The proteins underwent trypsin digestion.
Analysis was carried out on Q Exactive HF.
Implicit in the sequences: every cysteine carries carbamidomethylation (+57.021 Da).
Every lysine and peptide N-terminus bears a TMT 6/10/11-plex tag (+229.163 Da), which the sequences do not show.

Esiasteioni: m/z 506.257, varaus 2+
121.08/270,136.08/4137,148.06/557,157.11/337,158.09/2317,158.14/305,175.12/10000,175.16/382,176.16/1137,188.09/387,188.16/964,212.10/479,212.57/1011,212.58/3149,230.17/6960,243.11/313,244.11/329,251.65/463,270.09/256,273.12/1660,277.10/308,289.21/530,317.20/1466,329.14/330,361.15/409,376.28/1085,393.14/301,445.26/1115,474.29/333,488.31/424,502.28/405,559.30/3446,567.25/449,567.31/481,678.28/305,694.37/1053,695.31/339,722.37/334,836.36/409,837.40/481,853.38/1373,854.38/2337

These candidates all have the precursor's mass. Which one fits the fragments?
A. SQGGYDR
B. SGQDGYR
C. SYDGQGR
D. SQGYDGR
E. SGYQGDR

The answer is A, SQGGYDR.

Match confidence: 0.99
Assigned peaks:
136.08 Y immonium
157.11 y1-H2O
158.09 y1-NH3
175.12 y1
230.17 tag ion
243.11 int. QGG
273.12 y2-NH3
289.21 a1
317.20 b1
393.14 int. GGYD
445.26 b2
474.29 a3
502.28 b3
559.30 b4
567.25 y5
678.28 y6-NH3
694.37 a5
695.31 y6
722.37 b5
837.40 b6